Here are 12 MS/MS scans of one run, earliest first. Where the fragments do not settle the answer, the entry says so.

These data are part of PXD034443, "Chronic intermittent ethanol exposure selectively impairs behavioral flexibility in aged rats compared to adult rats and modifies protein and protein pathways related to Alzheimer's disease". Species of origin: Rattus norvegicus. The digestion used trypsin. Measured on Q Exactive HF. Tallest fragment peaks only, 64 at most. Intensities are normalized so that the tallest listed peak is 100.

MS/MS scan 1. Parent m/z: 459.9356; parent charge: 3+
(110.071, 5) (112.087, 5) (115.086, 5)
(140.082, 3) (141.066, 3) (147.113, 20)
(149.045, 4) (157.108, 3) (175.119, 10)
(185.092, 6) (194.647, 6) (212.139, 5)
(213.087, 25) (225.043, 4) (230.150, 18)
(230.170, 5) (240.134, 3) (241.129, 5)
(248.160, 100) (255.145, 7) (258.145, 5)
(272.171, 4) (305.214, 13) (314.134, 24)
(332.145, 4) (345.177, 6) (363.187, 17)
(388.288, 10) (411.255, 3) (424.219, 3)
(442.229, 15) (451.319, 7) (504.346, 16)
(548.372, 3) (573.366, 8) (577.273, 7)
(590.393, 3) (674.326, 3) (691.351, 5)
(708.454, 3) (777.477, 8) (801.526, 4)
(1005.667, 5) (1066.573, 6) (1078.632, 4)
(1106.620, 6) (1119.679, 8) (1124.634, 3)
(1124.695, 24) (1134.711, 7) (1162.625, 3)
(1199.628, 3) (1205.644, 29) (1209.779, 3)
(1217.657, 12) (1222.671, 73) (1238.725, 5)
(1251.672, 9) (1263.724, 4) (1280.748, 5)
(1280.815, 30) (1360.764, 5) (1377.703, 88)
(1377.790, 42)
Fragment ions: 112.087 (Imm-R-NH3) | 157.108 (y1-H2O) | 175.119 (y1) | 255.145 (y2-NH3) | 272.171 (y2) | 305.214 (tag ion) | 577.273 (b4) | 674.326 (b5) | 801.526 (y4) | 1078.632 (a6) | 1106.620 (b6) | 1377.790 (prec)
Leading candidate: REYQPK[TMTpro]PR
Est. probability: 65%

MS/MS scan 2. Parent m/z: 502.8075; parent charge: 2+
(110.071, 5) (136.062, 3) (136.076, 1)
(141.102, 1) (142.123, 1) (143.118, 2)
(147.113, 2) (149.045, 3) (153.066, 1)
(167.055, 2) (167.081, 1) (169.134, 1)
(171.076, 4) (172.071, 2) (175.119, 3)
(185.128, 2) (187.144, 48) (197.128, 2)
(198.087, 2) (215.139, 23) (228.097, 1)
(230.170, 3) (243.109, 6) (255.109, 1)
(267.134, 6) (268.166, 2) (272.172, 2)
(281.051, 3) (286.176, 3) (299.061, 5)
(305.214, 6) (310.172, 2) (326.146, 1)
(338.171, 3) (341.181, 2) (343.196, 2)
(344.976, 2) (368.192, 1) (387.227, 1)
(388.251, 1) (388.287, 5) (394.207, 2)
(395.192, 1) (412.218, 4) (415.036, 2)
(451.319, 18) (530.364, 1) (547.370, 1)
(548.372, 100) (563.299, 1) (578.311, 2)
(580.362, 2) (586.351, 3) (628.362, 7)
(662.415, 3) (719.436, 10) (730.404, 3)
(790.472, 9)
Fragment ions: 185.128 (b2) | 305.214 (tag ion) | 343.196 (b4) | 451.319 (y1) | 530.364 (y2-H2O) | 548.372 (y2) | 662.415 (y3)
Leading candidate: ALGTNPK[TMTpro]
Est. probability: 60%
Other possibilities: ALTGNPK[TMTpro], probability 35%
These differ by one swap of neighbours.

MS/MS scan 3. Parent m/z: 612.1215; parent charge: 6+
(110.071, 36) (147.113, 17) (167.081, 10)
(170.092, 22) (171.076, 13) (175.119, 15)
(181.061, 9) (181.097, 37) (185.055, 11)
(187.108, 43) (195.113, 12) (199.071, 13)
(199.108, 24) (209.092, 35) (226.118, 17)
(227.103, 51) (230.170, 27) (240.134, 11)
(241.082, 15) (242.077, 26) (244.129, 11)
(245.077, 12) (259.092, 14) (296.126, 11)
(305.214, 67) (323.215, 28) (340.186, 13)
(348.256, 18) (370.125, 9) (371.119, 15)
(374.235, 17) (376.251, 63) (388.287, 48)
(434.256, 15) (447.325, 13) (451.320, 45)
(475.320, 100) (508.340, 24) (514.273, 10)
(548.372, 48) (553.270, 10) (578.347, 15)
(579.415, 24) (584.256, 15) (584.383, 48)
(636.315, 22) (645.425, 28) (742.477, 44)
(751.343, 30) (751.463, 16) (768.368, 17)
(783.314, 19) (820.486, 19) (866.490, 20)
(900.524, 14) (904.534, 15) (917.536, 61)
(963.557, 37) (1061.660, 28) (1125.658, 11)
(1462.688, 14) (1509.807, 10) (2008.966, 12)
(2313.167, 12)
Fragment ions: 110.071 (Imm-H) | 305.214 (tag ion) | 323.215 (y3++) | 348.256 (a1) | 376.251 (b1) | 447.325 (a2) | 451.320 (y1) | 475.320 (b2) | 548.372 (y2) | 645.425 (y3)
Leading candidate: [TMTpro]-AVWC[Carbamidomethyl]FHIEGWTS[Phospho]PM[Oxidation]ANC[Carbamidomethyl]DESSRPPK[TMTpro] selected as M+1
Est. probability: 30%
Other possibilities: [TMTpro]-AVWC[Carbamidomethyl]FHIEGWTSPM[Oxidation]ANC[Carbamidomethyl]DES[Phospho]SRPPK[TMTpro] selected as M+1, probability 5%
Positional isomers that this scan does not fully resolve.

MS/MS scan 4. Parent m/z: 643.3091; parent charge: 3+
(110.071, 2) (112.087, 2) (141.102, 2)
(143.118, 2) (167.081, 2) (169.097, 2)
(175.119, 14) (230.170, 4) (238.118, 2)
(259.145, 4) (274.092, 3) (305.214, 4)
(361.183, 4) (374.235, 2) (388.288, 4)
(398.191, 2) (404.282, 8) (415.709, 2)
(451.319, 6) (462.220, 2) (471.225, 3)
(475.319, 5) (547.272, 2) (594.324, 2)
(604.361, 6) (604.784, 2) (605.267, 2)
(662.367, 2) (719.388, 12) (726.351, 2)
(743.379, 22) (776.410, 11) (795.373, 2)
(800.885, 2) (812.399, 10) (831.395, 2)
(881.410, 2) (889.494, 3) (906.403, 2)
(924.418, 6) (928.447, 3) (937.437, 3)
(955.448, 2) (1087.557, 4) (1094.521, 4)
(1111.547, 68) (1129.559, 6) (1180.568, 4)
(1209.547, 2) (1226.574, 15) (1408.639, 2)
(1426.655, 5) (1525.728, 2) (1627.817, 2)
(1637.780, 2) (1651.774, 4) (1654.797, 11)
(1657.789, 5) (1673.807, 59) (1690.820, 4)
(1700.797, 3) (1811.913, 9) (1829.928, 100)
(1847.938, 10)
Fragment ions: 112.087 (Imm-R-NH3) | 175.119 (y1) | 259.145 (y4++) | 305.214 (tag ion) | 361.183 (y3) | 404.282 (b1) | 471.225 (y8-H3PO4++) | 475.319 (b2) | 604.361 (b3) | 605.267 (y10++) | 719.388 (b4) | 726.351 (y6-NH3) | 743.379 (y6) | 776.410 (b5) | 812.399 (y7-H3PO4) | 889.494 (b6) | 1087.557 (b8-H3PO4) | 1111.547 (y10-H3PO4) | 1226.574 (y11-H3PO4) | 1426.655 (y13-H3PO4)
Leading candidate: [TMTpro]-VAEN[Deamidated]GLES[Phospho]PERGER
Est. probability: 90%

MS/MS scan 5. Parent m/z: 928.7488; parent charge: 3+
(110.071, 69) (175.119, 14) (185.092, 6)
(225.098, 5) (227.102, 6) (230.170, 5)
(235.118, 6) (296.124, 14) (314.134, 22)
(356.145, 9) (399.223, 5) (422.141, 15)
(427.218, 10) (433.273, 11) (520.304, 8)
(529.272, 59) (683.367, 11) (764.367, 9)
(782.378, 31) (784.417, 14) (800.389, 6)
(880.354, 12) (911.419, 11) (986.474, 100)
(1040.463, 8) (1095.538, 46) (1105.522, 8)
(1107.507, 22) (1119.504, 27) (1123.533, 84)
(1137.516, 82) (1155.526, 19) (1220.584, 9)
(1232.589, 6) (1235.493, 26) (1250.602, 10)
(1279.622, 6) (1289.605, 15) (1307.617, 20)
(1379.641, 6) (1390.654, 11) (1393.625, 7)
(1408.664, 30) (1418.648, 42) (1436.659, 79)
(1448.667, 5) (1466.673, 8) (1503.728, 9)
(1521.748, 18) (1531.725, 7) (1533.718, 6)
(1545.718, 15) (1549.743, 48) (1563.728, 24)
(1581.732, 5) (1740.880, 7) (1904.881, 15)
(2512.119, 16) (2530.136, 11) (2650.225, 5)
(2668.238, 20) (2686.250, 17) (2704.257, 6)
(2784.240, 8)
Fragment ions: 110.071 (Imm-H) | 175.119 (y1) | 185.092 (internal-PS) | 227.102 (internal-PE) | 235.118 (internal-HP) | 296.124 (internal-PSE-H2O) | 314.134 (internal-PSE) | 356.145 (internal-PEE) | 427.218 (internal-PSEL) | 433.273 (b1) | 520.304 (b2) | 529.272 (y4) | 683.367 (b3) | 782.378 (y7-H3PO4) | 784.417 (b4) | 880.354 (y7) | 911.419 (y8-H3PO4) | 986.474 (b6) | 1040.463 (y9-H3PO4) | 1095.538 (a7) | 1105.522 (b7-H2O) | 1123.533 (b7) | 1137.516 (y10-H3PO4) | 1220.584 (b8) | 1235.493 (y10) | 1250.602 (y11-H3PO4) | 1279.622 (a9) | 1289.605 (b9-H2O) | 1307.617 (b9) | 1379.641 (y12-H3PO4) | 1408.664 (a10) | 1418.648 (b10-H2O) | 1436.659 (b10) | 1466.673 (y13-H3PO4) | 1521.748 (a11) | 1531.725 (b11-H2O) | 1549.743 (b11) | 1563.728 (y14-H3PO4) | 1904.881 (b14) | 2512.119 (b20-H3PO4) | 2784.240 (prec)
Leading candidate: [TMTpro]-QSYTSDHPSELPEEPSS[Phospho]PQER
Est. probability: 90%
Other possibilities: [TMTpro]-QSYTSDHPSELPEEPS[Phospho]SPQER, probability 10%
Positional isomers that this scan does not fully resolve.

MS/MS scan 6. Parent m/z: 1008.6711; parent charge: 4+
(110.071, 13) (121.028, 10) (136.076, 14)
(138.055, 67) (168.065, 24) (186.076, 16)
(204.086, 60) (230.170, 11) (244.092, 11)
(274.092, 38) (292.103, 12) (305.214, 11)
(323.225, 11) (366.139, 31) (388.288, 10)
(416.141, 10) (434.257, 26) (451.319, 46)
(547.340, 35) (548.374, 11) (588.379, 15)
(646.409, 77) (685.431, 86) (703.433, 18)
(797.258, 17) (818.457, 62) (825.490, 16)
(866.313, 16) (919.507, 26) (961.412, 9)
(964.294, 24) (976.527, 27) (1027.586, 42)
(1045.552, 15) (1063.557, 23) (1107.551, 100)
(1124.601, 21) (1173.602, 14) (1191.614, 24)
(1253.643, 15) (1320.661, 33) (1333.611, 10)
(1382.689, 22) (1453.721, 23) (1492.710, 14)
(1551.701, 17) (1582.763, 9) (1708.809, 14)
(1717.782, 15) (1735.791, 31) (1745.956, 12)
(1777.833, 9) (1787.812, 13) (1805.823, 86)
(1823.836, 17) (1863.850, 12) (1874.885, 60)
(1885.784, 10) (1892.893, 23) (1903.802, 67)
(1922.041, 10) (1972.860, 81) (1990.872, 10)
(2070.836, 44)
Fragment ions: 110.071 (Imm-H) | 244.092 (internal-NE) | 305.214 (tag ion) | 416.141 (internal-EGDN) | 434.257 (b1) | 451.319 (y1) | 547.340 (b2) | 588.379 (y2) | 646.409 (b3) | 685.431 (y3) | 703.433 (b4) | 818.457 (b5) | 825.490 (y5-H3PO4) | 919.507 (b6) | 976.527 (b7) | 1045.552 (b8-H2O) | 1063.557 (b8) | 1107.551 (y7) | 1124.601 (y8-H3PO4) | 1173.602 (b9-H2O) | 1191.614 (b9) | 1253.643 (y9-H3PO4) | 1320.661 (b10) | 1333.611 (y9-H2O) | 1382.689 (y10-H3PO4) | 1453.721 (y11-H3PO4) | 1492.710 (b12) | 1551.701 (y11) | 1582.763 (y12-H3PO4) | 1717.782 (b14-H2O) | 1735.791 (b14) | 1863.850 (b15) | 2070.836 (y16-H3PO4)
Leading candidate: [TMTpro]-ELVGDTGSQEGDNEQPS[Phospho]GS[Phospho]EAEEDPSAS[Phospho]PHK[TMTpro]
Est. probability: 95%

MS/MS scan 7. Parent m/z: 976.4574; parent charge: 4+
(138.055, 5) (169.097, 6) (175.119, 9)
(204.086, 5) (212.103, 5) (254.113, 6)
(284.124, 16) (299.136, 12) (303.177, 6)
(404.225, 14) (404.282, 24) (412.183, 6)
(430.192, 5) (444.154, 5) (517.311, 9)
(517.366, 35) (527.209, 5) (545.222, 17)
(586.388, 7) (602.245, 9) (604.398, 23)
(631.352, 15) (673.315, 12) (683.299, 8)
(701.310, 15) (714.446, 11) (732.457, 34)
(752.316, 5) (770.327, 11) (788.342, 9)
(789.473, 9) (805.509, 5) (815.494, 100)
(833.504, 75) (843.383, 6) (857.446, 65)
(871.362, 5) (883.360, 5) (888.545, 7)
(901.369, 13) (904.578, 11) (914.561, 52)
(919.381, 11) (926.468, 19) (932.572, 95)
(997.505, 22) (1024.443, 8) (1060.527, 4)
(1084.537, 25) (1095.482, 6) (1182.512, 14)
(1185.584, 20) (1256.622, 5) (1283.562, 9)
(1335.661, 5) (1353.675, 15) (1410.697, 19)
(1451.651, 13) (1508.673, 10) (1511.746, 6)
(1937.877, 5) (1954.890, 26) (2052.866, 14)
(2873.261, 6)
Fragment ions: 169.097 (internal-PA) | 175.119 (y1) | 284.124 (internal-PAD) | 303.177 (y2) | 404.225 (y3) | 404.282 (b1) | 430.192 (internal-PSSGT) | 444.154 (internal-PADC[Carbamidomethyl]) | 517.311 (y4) | 517.366 (b2) | 545.222 (internal-PSSGTN[Deamidated]) | 586.388 (b3-H2O) | 604.398 (b3) | 631.352 (y5) | 714.446 (b4-H2O) | 732.457 (b4) | 805.509 (a5) | 815.494 (b5-H2O) | 833.504 (b5) | 857.446 (y7) | 904.578 (a6) | 914.561 (b6-H2O) | 926.468 (y8-H3PO4) | 932.572 (b6) | 997.505 (y9-H3PO4) | 1024.443 (y8) | 1084.537 (y10-H3PO4) | 1095.482 (y9) | 1182.512 (y10) | 1185.584 (y11-H3PO4) | 1256.622 (y12-H3PO4) | 1283.562 (y11) | 1353.675 (y13-H3PO4) | 1410.697 (y14-H3PO4) | 1451.651 (y13) | 1508.673 (y14) | 1511.746 (y15-H3PO4) | 1954.890 (y19-H3PO4) | 2052.866 (y19) | 2873.261 (y29-H3PO4)
Leading candidate: [TMTpro]-VLSQTVPSSGTN[Deamidated]GVSMPADC[Carbamidomethyl]TGPATSAS[Phospho]PENLTQR
Est. probability: 90%

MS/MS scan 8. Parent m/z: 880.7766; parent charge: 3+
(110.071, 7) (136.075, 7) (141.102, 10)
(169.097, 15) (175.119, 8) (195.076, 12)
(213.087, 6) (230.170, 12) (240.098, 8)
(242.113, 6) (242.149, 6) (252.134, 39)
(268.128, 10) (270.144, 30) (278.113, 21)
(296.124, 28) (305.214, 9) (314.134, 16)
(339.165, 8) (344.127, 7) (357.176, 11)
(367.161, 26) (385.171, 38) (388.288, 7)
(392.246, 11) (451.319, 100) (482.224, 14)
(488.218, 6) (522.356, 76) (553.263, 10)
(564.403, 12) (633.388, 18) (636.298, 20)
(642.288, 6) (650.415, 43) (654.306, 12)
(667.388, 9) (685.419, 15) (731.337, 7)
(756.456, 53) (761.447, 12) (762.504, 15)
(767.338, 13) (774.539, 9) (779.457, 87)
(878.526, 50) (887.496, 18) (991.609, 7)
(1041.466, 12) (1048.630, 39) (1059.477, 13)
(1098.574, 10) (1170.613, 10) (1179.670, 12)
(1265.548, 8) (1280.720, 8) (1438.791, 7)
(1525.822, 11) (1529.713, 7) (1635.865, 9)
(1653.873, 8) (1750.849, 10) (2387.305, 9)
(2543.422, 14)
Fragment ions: 305.214 (tag ion) | 339.165 (internal-VEQ-H2O) | 357.176 (internal-VEQ) | 451.319 (y1) | 522.356 (y2) | 633.388 (y3-NH3) | 650.415 (y3) | 761.447 (y4-H2O) | 779.457 (y4) | 878.526 (y5) | 991.609 (y6) | 1048.630 (y7) | 1179.670 (y8) | 1280.720 (y9) | 1438.791 (y11) | 1525.822 (y12)
Leading candidate: [TMTpro]-PATMS[Phospho]TAASGTTMGLVEQAK[TMTpro]
Est. probability: 45%
Other possibilities: [TMTpro]-PAT[Phospho]MSTAASGTTMGLVEQAK[TMTpro], probability 30%; [TMTpro]-PATMST[Phospho]AASGTTMGLVEQAK[TMTpro], probability 20%
Positional isomers that this scan does not fully resolve.

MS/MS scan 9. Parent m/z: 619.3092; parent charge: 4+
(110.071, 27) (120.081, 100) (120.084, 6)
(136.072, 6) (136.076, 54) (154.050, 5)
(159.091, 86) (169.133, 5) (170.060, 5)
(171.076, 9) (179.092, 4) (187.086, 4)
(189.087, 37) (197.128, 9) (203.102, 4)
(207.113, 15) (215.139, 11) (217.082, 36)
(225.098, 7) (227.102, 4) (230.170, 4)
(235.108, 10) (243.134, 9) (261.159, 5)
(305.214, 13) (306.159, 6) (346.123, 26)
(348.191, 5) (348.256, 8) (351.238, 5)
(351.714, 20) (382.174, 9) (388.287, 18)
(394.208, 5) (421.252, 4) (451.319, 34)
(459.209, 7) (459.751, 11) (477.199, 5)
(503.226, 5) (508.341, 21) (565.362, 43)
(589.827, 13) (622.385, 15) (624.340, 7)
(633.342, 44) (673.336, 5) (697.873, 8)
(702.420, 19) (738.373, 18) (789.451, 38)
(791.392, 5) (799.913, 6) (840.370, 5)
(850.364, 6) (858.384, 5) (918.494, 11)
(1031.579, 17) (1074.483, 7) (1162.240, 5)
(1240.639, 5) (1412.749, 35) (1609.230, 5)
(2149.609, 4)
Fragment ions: 110.071 (Imm-H) | 120.081 (Imm-F) | 159.091 (Imm-W) | 189.087 (a2) | 197.128 (internal-IT-H2O) | 203.102 (internal-TT) | 207.113 (internal-FS-CO) | 215.139 (internal-IT) | 217.082 (b2) | 225.098 (internal-SH) | 235.108 (internal-FS) | 243.134 (internal-EI) | 261.159 (internal-FL) | 305.214 (tag ion) | 346.123 (b3) | 348.191 (internal-SFL) | 351.714 (y3++) | 382.174 (internal-FSF) | 451.319 (y1) | 459.209 (b4) | 459.751 (y5++) | 565.362 (y2) | 589.827 (y7++) | 624.340 (y8-H2O++) | 633.342 (y8++) | 697.873 (y9-H2O++) | 702.420 (y3) | 789.451 (y4) | 799.913 (y10++) | 858.384 (b9-H2O) | 918.494 (y5) | 1031.579 (y6) | 1412.749 (y9)
Leading candidate: SEEITTGSAWFSFLESHNK[TMTpro]
Est. probability: 99%

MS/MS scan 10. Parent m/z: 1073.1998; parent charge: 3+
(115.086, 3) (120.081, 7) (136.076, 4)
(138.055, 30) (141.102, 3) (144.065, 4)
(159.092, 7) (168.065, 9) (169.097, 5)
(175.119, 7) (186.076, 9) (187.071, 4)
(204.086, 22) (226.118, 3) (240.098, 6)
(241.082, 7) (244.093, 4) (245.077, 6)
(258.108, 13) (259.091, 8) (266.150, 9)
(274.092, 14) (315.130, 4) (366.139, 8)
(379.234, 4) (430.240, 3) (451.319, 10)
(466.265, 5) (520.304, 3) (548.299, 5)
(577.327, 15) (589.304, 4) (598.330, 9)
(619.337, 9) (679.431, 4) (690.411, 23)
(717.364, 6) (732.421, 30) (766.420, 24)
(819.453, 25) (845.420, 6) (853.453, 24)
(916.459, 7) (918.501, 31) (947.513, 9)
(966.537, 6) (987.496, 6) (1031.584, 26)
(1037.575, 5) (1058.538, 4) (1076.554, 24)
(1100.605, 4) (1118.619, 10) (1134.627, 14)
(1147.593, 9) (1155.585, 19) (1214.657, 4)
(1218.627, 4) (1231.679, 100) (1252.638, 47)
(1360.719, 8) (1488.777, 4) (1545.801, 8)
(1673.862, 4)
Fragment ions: 141.102 (internal-PA-CO) | 159.092 (Imm-W) | 169.097 (internal-PA) | 175.119 (y1) | 187.071 (internal-DA) | 240.098 (internal-GAE-H2O) | 258.108 (internal-GAE) | 266.150 (internal-PPA) | 315.130 (internal-GGAE) | 379.234 (internal-PPAL) | 430.240 (y4) | 466.265 (internal-PPALS) | 520.304 (a2) | 548.299 (b2) | 598.330 (y6) | 619.337 (b3) | 732.421 (b4) | 766.420 (y8) | 853.453 (y9) | 918.501 (b5) | 966.537 (y10) | 1031.584 (b6) | 1037.575 (y11) | 1100.605 (b7-H2O) | 1118.619 (b7) | 1134.627 (y12) | 1214.657 (y13-NH3) | 1231.679 (y13) | 1360.719 (y14) | 1488.777 (y16) | 1545.801 (y17) | 1673.862 (y19)
Leading candidate: [TMTpro]-QDALWISTS[Phospho]SAGAGGAEPPALSPAPASPAR
Est. probability: 45%
Other possibilities: [TMTpro]-QDALWISTSS[Phospho]AGAGGAEPPALSPAPASPAR, probability 25%; [TMTpro]-QDALWIST[Phospho]SSAGAGGAEPPALSPAPASPAR, probability 25%
Positional isomers that this scan does not fully resolve.

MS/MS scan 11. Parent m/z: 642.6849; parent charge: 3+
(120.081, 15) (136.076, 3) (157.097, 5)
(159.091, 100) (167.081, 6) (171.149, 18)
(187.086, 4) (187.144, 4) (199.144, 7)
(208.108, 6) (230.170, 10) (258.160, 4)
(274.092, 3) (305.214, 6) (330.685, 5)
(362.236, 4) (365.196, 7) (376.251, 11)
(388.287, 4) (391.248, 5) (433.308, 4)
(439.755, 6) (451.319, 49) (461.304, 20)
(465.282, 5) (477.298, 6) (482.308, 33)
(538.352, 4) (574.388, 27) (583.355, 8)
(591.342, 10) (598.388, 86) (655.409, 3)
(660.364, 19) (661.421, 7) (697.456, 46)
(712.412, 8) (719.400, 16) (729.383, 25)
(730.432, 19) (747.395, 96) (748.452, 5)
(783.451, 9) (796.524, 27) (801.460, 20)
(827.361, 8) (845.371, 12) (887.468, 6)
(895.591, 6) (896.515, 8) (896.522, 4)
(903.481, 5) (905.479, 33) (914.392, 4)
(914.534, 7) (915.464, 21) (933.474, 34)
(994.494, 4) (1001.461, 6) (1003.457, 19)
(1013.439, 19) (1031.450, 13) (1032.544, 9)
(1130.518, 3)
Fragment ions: 120.081 (Imm-F) | 159.091 (Imm-W) | 171.149 (internal-VV-CO) | 199.144 (internal-VV) | 305.214 (tag ion) | 376.251 (b1) | 433.308 (y1-H2O) | 451.319 (y1) | 477.298 (b2) | 591.342 (b3) | 598.388 (y2) | 660.364 (b4-H3PO4) | 697.456 (y3) | 747.395 (b5-H3PO4) | 796.524 (y4) | 827.361 (b5-H2O) | 845.371 (b5) | 895.591 (y5) | 933.474 (b6-H3PO4) | 1003.457 (a6) | 1013.439 (b6-H2O) | 1031.450 (b6) | 1032.544 (b7-H3PO4) | 1130.518 (b7)
Leading candidate: [TMTpro]-ATNS[Phospho]SWVVVFK[TMTpro]
Est. probability: 99%

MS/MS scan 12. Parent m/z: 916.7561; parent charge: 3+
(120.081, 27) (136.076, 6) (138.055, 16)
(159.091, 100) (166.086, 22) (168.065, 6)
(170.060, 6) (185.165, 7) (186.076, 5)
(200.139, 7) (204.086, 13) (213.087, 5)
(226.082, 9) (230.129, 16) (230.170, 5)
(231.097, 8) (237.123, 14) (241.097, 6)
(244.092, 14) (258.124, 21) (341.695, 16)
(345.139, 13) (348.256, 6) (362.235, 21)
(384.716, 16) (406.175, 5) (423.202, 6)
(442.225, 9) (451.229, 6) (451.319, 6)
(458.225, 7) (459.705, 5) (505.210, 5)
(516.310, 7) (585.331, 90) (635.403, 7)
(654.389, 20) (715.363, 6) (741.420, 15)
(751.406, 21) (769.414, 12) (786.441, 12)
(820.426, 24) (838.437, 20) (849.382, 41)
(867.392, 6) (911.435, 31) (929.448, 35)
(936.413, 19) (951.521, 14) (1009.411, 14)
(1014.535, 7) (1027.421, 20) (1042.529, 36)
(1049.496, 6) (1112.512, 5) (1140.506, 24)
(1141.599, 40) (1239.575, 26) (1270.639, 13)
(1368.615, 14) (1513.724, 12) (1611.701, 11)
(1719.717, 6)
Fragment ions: 120.081 (Imm-F) | 159.091 (Imm-W) | 166.086 (y1) | 213.087 (internal-TE-H2O) | 226.082 (internal-EN-H2O) | 230.129 (internal-WA-CO) | 231.097 (internal-TE) | 237.123 (y2) | 244.092 (internal-EN) | 258.124 (internal-WA) | 345.139 (internal-TEN) | 362.235 (b1) | 423.202 (y3) | 458.225 (internal-LTEN) | 516.310 (b3) | 585.331 (b4-H3PO4) | 769.414 (b6-H3PO4) | 849.382 (b6-H2O) | 867.392 (b6) | 929.448 (b7-H3PO4) | 1009.411 (b7-H2O) | 1027.421 (b7) | 1042.529 (b8-H3PO4) | 1112.512 (a8) | 1140.506 (b8) | 1141.599 (b9-H3PO4) | 1239.575 (b9) | 1270.639 (b10-H3PO4) | 1368.615 (b10) | 1513.724 (b12-H3PO4) | 1611.701 (b12)
Leading candidate: [TMTpro]-GPGS[Phospho]PSC[Carbamidomethyl]LVENEGSLTENIWAF
Est. probability: 99%